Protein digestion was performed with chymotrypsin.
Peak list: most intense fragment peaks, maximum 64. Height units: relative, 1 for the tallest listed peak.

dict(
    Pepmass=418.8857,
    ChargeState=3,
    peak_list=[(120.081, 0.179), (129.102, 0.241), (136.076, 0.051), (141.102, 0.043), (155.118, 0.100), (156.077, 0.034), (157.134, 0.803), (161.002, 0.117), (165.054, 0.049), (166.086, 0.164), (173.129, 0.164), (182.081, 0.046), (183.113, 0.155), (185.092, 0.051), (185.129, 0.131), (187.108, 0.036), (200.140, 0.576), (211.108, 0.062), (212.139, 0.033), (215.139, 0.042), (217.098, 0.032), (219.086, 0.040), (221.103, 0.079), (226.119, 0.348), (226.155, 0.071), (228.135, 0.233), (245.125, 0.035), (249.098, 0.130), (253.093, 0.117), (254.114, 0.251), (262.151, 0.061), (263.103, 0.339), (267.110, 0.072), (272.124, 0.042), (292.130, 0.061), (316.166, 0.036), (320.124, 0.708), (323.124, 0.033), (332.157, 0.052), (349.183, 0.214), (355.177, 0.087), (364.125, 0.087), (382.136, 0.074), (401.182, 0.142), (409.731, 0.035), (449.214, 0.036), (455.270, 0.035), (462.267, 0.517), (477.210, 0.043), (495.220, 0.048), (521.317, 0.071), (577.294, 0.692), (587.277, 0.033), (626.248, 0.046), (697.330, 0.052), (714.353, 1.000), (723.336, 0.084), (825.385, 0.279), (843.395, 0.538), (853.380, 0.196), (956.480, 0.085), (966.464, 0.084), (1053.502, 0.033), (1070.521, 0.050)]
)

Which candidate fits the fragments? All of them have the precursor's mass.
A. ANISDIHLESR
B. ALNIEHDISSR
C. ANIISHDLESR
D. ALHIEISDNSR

B, that is, ALNIEHDISSR.

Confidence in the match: confident, 99%
Labelled peaks: a2 157.134 | b2 185.129 | internal LN-CO 200.140 | internal LN 228.135 | y2-NH3 245.125 | internal EH-H2O 249.098 | internal HD 253.093 | y2 262.151 | internal EH 267.110 | y3-NH3 332.157 | y3 349.183 | internal EHD-H2O 364.125 | internal EHD 382.136 | y4 462.267 | internal IEHD 495.220 | y5 577.294 | y6-NH3 697.330 | y6 714.353 | y7-H2O 825.385 | y7 843.395 | y8 956.480 | y9-NH3 1053.502 | y9 1070.521